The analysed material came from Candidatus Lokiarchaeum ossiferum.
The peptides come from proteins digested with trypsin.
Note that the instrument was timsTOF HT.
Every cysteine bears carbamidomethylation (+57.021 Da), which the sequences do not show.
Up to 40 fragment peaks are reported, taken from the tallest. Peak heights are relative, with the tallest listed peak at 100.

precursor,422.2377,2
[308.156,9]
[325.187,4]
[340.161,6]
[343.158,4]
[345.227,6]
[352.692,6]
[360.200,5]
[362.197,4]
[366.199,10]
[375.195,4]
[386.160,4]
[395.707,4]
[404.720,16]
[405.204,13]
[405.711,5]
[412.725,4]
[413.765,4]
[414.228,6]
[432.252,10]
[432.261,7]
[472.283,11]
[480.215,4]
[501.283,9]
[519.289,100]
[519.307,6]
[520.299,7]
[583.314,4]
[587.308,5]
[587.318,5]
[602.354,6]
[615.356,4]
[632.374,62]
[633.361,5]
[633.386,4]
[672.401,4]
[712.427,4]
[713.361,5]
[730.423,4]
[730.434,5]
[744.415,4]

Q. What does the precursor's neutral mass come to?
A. Mass (neutral) 842.461 Da, computed as (m/z − 1.00728) × 2.

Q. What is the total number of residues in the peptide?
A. The peptide has 8 residues.

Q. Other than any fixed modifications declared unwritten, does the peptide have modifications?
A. No modifications to list.

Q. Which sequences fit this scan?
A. NPLSSAVR (prob. 95%)

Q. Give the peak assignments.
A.
y3	345.227
y4	432.261
y5	519.289
y6	632.374
b3	325.187
y5-H2O	501.283

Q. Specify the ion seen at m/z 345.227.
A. What appears at m/z 345.227 is y3, namely the last 3 residues (AVR), charge 1+.

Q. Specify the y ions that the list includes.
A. y3, y4, y5 and y6.

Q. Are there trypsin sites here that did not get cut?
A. The peptide contains none.

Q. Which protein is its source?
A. F420-non-reducing hydrogenase vhc subunit A (NEF87_001639, A0ABY6HPB6), residues 178 to 185.